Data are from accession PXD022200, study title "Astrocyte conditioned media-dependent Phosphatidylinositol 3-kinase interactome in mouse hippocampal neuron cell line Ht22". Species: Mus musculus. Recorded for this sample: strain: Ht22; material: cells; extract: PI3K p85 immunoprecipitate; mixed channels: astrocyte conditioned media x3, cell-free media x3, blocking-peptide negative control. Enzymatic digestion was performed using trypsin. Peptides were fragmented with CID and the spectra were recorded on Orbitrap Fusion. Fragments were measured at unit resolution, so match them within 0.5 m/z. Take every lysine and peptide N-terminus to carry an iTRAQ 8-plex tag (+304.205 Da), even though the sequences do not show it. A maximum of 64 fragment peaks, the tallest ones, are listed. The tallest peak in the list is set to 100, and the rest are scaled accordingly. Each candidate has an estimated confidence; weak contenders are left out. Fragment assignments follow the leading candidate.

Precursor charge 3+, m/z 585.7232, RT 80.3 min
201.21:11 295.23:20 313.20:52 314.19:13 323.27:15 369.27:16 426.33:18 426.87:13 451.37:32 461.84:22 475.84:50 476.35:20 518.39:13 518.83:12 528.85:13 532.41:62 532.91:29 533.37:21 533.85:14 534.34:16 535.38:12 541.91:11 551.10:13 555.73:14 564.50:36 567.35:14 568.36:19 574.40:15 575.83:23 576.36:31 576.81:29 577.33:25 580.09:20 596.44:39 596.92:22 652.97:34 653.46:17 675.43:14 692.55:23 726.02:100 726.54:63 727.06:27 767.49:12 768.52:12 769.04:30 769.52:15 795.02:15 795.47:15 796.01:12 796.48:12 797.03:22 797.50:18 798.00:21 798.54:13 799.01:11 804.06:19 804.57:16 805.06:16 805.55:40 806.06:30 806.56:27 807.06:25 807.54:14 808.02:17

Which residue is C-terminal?
Lysine, K.

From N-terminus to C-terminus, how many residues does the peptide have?
Its length is 7 residues.

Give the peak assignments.
451.37 y1 +K, 564.50 y2 +L, 692.55 y3 +Q, 805.55 y4 +L, 475.84 b3++ +KNV, 532.41 b4++ +L, 596.44 b5++ +Q, 652.97 b6++ +L, 580.09 p-H2O+++

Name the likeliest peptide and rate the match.
KNVLQLK, probability 99%

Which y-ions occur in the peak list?
y1, y2, y3 and y4.

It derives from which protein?
Myocardin related transcription factor A (Mrtfa, A0A5F8MQ33), residues 79 to 85.

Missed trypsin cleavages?
Cleavage was missed after K1, for a total of 1.